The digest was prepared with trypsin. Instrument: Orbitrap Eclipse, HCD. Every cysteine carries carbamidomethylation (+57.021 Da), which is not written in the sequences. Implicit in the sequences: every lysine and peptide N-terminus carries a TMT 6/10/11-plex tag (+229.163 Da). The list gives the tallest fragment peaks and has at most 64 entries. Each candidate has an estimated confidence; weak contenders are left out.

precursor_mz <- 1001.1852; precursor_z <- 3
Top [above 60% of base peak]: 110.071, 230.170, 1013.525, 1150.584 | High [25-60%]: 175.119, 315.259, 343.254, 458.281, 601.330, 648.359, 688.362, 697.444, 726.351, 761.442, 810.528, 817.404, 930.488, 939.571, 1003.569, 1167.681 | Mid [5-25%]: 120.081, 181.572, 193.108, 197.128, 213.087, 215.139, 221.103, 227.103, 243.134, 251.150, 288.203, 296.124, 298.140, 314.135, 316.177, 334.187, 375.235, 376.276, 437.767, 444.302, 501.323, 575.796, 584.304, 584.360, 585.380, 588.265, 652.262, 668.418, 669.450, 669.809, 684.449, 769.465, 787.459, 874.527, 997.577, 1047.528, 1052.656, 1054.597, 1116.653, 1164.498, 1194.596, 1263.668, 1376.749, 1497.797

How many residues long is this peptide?
It contains 24 residues.

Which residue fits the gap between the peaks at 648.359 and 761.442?
Gap of 113.083 observed, consistent with residue mass 113.084 for leucine or isoleucine (L/I).

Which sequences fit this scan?
ITGM(ox)LLEIDNSELLHM(ox)LESPESLR - 99%

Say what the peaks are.
m/z 110.07: Imm-H
m/z 175.12: y1
m/z 230.17: intact tag
m/z 288.20: y2
m/z 296.12: int(ESP-H2O)
m/z 314.14: int(ESP)
m/z 315.26: a1
m/z 343.25: b1
m/z 375.24: y3
m/z 444.30: b2
m/z 501.32: b3
m/z 584.30: y5-NH3
m/z 584.36: b4-CH4SO
m/z 601.33: y5
m/z 648.36: b4
m/z 688.36: y6
m/z 697.44: b5-CH4SO
m/z 761.44: b5
m/z 810.53: b6-CH4SO
m/z 817.40: y7
m/z 874.53: b6
m/z 930.49: y8
m/z 939.57: b7-CH4SO
m/z 1003.57: b7
m/z 1013.53: y9-CH4SO
m/z 1052.66: b8-CH4SO
m/z 1116.65: b8
m/z 1150.58: y10-CH4SO
m/z 1167.68: b9-CH4SO
m/z 1263.67: y11-CH4SO
m/z 1376.75: y12-CH4SO
m/z 1497.80: b12-CH4SO